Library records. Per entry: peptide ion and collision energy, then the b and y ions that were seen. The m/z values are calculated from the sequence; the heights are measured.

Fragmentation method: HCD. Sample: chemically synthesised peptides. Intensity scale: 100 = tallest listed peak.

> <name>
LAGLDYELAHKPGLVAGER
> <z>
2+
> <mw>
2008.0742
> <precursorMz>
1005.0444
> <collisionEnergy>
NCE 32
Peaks
1654.855 | 5 y(15)
1648.906 | 2 b(16)
1539.828 | 3 y(14)
1376.765 | 6 y(13)
1247.722 | 13 y(12)
1211.642 | 21 b(11)
1134.638 | 29 y(11)
1083.547 | 11 b(10)
1063.601 | 40 y(10)
948.502 | 3 y(18)(2+)
946.488 | 7 b(9)
926.542 | 31 y(9)
912.984 | 10 y(17)(2+)
875.451 | 4 b(8)
827.931 | 8 y(15)(2+)
798.447 | 100 y(8)
770.418 | 15 y(14)(2+)
762.367 | 8 b(7)
701.394 | 4 y(7)
688.886 | 4 y(13)(2+)
644.373 | 2 y(6)
633.324 | 2 b(6)
624.365 | 4 y(12)(2+)
567.823 | 3 y(11)(2+)
532.304 | 3 y(10)(2+)
531.289 | 5 y(5)
470.261 | 5 b(5)
432.220 | 6 y(4)
361.183 | 4 y(3)
242.150 | 11 b(3)
185.128 | 3 b(2)
175.119 | 10 y(1)

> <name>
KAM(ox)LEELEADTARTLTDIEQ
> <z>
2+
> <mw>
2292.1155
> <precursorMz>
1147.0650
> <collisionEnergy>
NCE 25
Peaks
1333.659 | 6 y(12)
1262.622 | 6 y(11)
1083.018 | 9 y(19)(2+)
1074.031 | 100 b(19)(2+)
1046.548 | 6 y(9)
1009.509 | 46 b(18)(2+)
960.471 | 9 b(8)
952.967 | 44 b(17)(2+)
895.454 | 7 b(16)(2+)
844.930 | 8 b(15)(2+)
831.428 | 9 b(7)
819.409 | 5 y(7)
718.362 | 5 y(6)
718.344 | 5 b(6)
605.278 | 8 y(5)
589.301 | 6 b(5)
504.230 | 5 y(4)
147.076 | 7 y(1)

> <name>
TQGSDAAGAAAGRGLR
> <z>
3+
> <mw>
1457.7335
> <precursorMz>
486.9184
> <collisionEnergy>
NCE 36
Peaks
899.517 | 3 y(10)
828.480 | 6 y(9)
700.421 | 3 y(7)
679.350 | 2 y(15)(2+)
629.384 | 2 y(6)
615.321 | 100 y(14)(2+)
586.810 | 17 y(13)(2+)
558.347 | 1 y(5)
543.294 | 18 y(12)(2+)
485.781 | 65 y(11)(2+)
450.262 | 29 y(10)(2+)
414.744 | 24 y(9)(2+)
386.233 | 3 y(8)(2+)
374.167 | 1 b(4)
350.714 | 2 y(7)(2+)
345.224 | 4 y(3)
315.196 | 1 y(6)(2+)
288.203 | 1 y(2)
287.135 | 3 b(3)
279.677 | 1 y(5)(2+)
230.114 | 16 b(2)
175.119 | 15 y(1)

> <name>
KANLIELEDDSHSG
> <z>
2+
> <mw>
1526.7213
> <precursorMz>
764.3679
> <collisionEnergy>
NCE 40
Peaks
1141.573 | 8 b(10)
1101.469 | 9 y(10)
1026.547 | 8 b(9)
988.385 | 14 y(9)
859.343 | 14 y(8)
782.477 | 11 b(7)
746.259 | 11 y(7)
669.393 | 20 b(6)
617.216 | 20 y(6)
540.350 | 23 b(5)
502.189 | 18 y(5)
427.266 | 39 b(4)
387.162 | 43 y(4)
314.182 | 34 b(3)
300.130 | 100 y(3)
200.139 | 90 b(2)
163.071 | 6 y(2)

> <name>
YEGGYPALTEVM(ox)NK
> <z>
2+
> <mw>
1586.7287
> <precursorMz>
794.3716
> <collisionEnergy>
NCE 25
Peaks
1424.673 | 1 y(13)
1327.588 | 1 b(12)
1295.630 | 16 y(12)
1238.609 | 2 y(11)
1181.587 | 5 y(10)
1180.552 | 1 b(11)
1081.484 | 1 b(10)
1018.524 | 100 y(9)
952.441 | 1 b(9)
921.471 | 4 y(8)
851.393 | 4 b(8)
850.434 | 6 y(7)
737.350 | 12 y(6)
712.840 | 1 y(13)(2+)
667.272 | 1 b(6)
648.319 | 4 y(12)(2+)
636.302 | 5 y(5)
591.297 | 5 y(10)(2+)
570.219 | 23 b(5)
509.766 | 13 y(9)(2+)
507.260 | 4 y(4)
408.191 | 4 y(3)
407.156 | 13 b(4)
350.135 | 4 b(3)
293.113 | 16 b(2)
261.156 | 2 y(2)
147.113 | 1 y(1)

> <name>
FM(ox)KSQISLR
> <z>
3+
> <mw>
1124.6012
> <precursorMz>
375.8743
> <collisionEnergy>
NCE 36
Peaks
831.505 | 3 y(7)
703.410 | 54 y(6)
616.378 | 16 y(5)
510.238 | 1 b(4)
488.319 | 29 y(4)
476.252 | 1 b(8)(2+)
423.206 | 1 b(3)
416.256 | 3 y(7)(2+)
376.194 | 2 b(6)(2+)
375.235 | 100 y(3)
295.111 | 7 b(2)
288.203 | 18 y(2)
212.107 | 1 b(3)(2+)
188.121 | 2 y(3)(2+)
175.119 | 61 y(1)

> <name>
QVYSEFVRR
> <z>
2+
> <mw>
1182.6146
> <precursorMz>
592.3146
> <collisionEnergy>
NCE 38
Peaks
1055.563 | 4 y(8)
1009.510 | 8 b(8)
956.495 | 31 y(7)
793.432 | 20 y(6)
706.399 | 6 y(5)
607.272 | 1 b(5)
577.357 | 13 y(4)
528.285 | 16 y(8)(2+)
505.259 | 5 b(8)(2+)
478.751 | 22 y(7)(2+)
430.288 | 5 y(3)
397.219 | 8 y(6)(2+)
391.198 | 6 b(3)
353.703 | 3 y(5)(2+)
331.220 | 4 y(2)
289.182 | 12 y(4)(2+)
228.134 | 31 b(2)
175.119 | 100 y(1)

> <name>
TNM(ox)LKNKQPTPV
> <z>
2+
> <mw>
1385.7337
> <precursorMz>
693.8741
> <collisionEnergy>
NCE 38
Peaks
974.509 | 6 b(8)
911.531 | 6 y(8)
846.450 | 3 b(7)
783.436 | 2 y(7)
718.355 | 2 b(6)
487.758 | 2 b(8)(2+)
476.217 | 4 b(4)
413.239 | 4 y(4)
363.133 | 15 b(3)
316.187 | 6 y(3)
216.098 | 15 b(2)
215.139 | 100 y(2)